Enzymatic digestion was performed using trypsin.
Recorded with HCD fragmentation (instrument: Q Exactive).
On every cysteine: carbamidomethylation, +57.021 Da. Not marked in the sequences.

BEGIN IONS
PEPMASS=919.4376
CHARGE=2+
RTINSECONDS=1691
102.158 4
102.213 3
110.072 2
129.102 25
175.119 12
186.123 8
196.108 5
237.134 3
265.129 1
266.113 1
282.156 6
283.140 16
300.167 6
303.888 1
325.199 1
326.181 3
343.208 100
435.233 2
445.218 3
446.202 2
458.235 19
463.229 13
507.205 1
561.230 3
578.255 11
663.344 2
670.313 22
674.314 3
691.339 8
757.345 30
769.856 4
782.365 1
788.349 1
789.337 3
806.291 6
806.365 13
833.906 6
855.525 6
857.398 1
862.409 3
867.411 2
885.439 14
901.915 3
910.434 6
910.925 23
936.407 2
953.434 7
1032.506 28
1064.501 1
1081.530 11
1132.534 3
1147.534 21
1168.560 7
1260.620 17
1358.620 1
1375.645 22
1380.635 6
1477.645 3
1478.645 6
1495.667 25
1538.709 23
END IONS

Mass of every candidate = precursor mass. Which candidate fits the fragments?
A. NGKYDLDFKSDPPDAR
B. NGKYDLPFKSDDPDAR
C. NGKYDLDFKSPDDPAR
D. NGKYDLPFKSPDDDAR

C (NGKYDLDFKSPDDPAR). The matched b and y ions number 22 for A, 14 for B, 24 for C and 12 for D.

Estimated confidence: secure, 99%
Fragment matches:
175.12 y1
186.12 int GK
282.16 b3-H2O
283.14 b3-NH3
300.17 b3
325.20 y3-H2O
326.18 y3-NH3
343.21 y3
435.23 a4
445.22 b4-H2O
446.20 b4-NH3
458.24 y4
463.23 b4
507.21 int YDLD
561.23 b5-NH3
578.26 b5
663.34 a6
670.31 y6
674.31 b6-NH3
691.34 b6
757.35 y7
769.86 y13^2
788.35 b7-H2O
789.34 b7-NH3
806.37 b7
833.91 y14^2
862.41 y15^2
885.44 y8
910.43 p-H2O^2
910.93 p-NH3^2
936.41 b8-NH3
953.43 b8
1032.51 y9
1064.50 b9-NH3
1081.53 b9
1147.53 y10
1168.56 b10
1260.62 y11
1358.62 y12-NH3
1375.65 y12
1380.64 b12
1477.65 b13-H2O
1478.65 b13-NH3
1495.67 b13
1538.71 y13